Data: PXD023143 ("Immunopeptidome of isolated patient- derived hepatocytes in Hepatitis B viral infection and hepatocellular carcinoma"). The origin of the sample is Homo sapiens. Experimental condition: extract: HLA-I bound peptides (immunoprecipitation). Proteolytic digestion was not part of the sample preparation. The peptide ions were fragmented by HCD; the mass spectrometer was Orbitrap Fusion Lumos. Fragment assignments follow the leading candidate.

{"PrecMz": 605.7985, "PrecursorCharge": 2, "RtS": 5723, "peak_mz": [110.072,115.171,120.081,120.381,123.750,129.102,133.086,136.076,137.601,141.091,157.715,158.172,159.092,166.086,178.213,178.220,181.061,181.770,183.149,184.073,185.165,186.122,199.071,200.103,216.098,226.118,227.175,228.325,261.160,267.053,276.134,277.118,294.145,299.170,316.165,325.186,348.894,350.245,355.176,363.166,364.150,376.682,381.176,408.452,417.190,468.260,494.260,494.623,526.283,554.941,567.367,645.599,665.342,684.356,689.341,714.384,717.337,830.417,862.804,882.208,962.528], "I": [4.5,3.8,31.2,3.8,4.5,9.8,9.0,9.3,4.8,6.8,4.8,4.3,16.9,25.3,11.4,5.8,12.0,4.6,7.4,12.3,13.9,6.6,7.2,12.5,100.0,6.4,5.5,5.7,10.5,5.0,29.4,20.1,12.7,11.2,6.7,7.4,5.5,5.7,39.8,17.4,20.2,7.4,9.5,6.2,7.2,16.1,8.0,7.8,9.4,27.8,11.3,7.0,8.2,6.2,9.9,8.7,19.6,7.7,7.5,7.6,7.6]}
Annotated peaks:
m/z 166.086: y1 +F
m/z 294.145: y2 +Q
m/z 381.176: y3 +S
m/z 494.260: y4 +I
m/z 216.098: b2 +SQ
m/z 363.166: b3 +F
m/z 717.337: b6 +PAW
m/z 830.417: b7 +I
m/z 276.134: y2-H2O
m/z 277.118: y2-NH3
m/z 364.150: y3-NH3
m/z 199.071: b2-NH3
m/z 689.341: a6
m/z 316.165: internal FPA
m/z 355.176: internal PAW
m/z 468.260: internal PAWI
m/z 120.081: F immonium
m/z 159.092: W immonium
Putative peptide: SQFPAWISQF
Reliability: almost certain
Close rivals: none
Theoretical neutral mass: 1209.5819 Da
Intensity explained: 54%
Backbone bonds with an ion: 6 of 9
Protein: SUN domain-containing protein 2 (SUN2, Q9UH99)
Species: Homo sapiens
Residues whose order the peaks leave open: S1-Q2, P4-W6